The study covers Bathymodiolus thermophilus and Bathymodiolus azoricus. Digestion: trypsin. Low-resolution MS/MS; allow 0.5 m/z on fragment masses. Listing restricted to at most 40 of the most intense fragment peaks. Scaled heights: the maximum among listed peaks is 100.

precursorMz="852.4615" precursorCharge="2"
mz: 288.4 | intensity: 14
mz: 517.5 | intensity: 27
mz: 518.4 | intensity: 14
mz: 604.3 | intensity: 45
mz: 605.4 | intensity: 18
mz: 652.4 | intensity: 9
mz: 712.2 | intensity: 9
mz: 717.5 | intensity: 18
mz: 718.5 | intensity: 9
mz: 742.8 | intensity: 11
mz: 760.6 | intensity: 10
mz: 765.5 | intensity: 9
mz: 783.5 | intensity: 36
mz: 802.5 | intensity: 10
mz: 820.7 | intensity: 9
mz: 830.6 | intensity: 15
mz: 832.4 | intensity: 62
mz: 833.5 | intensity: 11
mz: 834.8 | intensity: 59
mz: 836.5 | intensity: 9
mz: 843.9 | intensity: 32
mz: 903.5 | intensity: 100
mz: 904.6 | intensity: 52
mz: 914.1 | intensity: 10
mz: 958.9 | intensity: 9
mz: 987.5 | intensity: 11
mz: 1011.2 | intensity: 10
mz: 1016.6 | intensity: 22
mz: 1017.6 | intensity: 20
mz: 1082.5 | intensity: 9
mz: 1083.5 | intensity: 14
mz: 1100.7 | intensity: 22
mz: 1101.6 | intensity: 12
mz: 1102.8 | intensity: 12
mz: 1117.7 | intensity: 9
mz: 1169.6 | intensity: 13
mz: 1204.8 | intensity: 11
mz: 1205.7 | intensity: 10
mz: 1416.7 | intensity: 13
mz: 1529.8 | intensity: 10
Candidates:
* LASVESTLADLSTQLR	confident
Modified residues: none
Formula: C72H126N20O27
Precursor error: -1.0 ppm
Intensity explained: 72%
Backbone bonds with an ion: 11 of 15
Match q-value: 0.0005
Neutral mass: 1702.908 Da
Residues the ladder does not order: L1-A2, S3-E5, T13-Q14
Annotation: 288.4 y2, 517.5 y4, 604.3 y5, 717.5 y6, 832.4 y7, 903.5 y8, 1016.6 y9, 1117.7 y10, 1204.8 y11, 760.6 y14++, 987.5 b10, 1100.7 b11, 1416.7 b14, 1529.8 b15, 783.5 b8-H2O, 1082.5 b11-H2O, 1169.6 b12-H2O, 843.9 precursor-H2O++, 605.4 y5 13C, 718.5 y6 13C, 833.5 y7 13C, 904.6 y8 13C, 1101.6 b11 13C, 1205.7 y11 13C